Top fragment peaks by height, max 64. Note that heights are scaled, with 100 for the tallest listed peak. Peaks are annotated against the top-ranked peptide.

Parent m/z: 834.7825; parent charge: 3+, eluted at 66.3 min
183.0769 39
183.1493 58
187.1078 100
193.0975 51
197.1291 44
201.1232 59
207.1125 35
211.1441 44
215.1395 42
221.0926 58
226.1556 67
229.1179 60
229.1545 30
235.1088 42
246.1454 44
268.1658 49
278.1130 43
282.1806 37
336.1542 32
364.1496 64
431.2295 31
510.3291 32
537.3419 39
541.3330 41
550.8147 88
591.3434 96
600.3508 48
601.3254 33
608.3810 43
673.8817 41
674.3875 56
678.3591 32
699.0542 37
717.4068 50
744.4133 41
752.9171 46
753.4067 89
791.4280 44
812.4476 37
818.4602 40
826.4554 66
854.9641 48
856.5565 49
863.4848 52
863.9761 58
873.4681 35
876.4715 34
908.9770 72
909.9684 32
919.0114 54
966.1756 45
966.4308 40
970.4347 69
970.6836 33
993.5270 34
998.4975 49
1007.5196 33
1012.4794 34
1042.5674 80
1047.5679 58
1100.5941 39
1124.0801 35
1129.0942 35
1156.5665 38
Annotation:
- b2-H2O, 183.0769
- y2-NH3, 229.1179
- y2, 246.1454
- a3, 336.1542
- b3, 364.1496
- b10(2+), 550.8147
- b11-H2O(2+), 591.3434
- b11(2+), 600.3508
- b12(2+), 673.8817
- b12(2+) iso1, 674.3875
- b13(2+), 717.4068
- b14-NH3(2+), 744.4133
- b14(2+), 752.9171
- b7, 818.4602
- b15(2+), 826.4554
- b16(2+), 854.9641
- b17(2+), 919.0114
- y8, 998.4975
- b19(2+), 1047.5679
- b20(2+), 1129.0942
- y10, 1156.5665
Candidates, best first:
#1 [+42.0106]-SAYVARKGPKVFSAFGKWAYNL [firm, 99%]
Monoisotopic mass: 2501.3220 Da | From protein: Cytochrome b-c1 complex subunit 7 (HERILL_LOCUS11150, A0A7R8UZ14) | Position in protein: 2-23 | Species: Hermetia illucens | Neutral mass: 2501.326 Da | Order taken from the database: S1-Y3, V4-K7, G8-K10, W18-A19, N21-L22

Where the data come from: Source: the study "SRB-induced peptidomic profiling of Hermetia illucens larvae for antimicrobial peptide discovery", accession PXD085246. Sampled organism(s): Hermetia illucens. Sample conditions: material: whole larvae; time: fifth-instar larvae, 24 h after challenge; treatment: untreated control; extract: 8 M urea lysate, ultrafiltration filtrate (peptides). The spectra come from peptides that were not subjected to protease digestion. MS/MS on Q Exactive HF-X, fragmentation by HCD.